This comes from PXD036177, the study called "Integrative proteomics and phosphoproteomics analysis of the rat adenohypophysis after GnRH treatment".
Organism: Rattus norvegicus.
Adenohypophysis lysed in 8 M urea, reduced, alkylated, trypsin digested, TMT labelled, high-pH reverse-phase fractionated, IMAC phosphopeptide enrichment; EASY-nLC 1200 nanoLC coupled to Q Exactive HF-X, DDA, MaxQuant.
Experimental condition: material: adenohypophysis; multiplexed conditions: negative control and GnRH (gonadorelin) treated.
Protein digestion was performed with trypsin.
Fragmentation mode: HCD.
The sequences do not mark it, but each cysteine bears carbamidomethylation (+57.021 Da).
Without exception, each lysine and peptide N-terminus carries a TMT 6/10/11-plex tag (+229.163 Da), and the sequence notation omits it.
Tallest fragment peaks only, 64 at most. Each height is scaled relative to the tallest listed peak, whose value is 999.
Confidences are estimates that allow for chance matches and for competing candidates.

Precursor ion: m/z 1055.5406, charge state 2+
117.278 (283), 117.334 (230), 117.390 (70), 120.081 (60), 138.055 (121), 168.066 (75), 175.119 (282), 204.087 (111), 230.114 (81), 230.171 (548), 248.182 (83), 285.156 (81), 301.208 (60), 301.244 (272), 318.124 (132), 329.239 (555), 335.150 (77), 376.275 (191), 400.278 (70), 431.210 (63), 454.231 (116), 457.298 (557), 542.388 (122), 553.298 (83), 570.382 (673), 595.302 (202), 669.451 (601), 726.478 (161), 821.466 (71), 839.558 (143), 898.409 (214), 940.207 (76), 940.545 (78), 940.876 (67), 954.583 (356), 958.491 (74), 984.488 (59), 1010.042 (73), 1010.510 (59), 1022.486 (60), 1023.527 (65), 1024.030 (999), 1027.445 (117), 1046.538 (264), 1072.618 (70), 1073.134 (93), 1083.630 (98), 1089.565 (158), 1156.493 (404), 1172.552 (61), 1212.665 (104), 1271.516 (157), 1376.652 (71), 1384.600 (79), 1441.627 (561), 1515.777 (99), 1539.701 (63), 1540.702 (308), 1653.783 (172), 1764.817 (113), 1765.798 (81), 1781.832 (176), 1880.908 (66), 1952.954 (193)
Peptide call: VQLVGLDEESSEFICR (0.99)
Modified residues: only the fixed ones
Molecular formula: C88[13C]4H149N22[15N]O31S
Calculated monoisotopic mass: 2109.0615 Da
Mass error: +2.4 ppm
Matched intensity: 65%
Backbone bonds with an ion: 12 of 15
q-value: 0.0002
Protein match: DDB1- and CUL4-associated factor 7 (Dcaf7, A6HJZ8)
Taxon: Rattus norvegicus
Measured neutral mass: 2109.067 Da
Residues whose order the peaks leave open: S10-E12, F13-I14
Ion assignments:
120.081: Imm-F
175.119: y1
230.171: intact tag
301.244: a1
318.124: y2-NH3
329.239: b1
335.150: y2
431.210: y3-NH3
457.298: b2
542.388: a3
570.382: b3
595.302: y4
669.451: b4
726.478: b5
839.558: b6
898.409: y7
954.583: b7
1027.445: y8
1046.538: precursor-H2O(2+)
1083.630: b8
1156.493: y9
1212.665: b9
1271.516: y10
1384.600: y11
1441.627: y12
1515.777: b12
1540.702: y13
1653.783: y14
1764.817: y15-NH3
1781.832: y15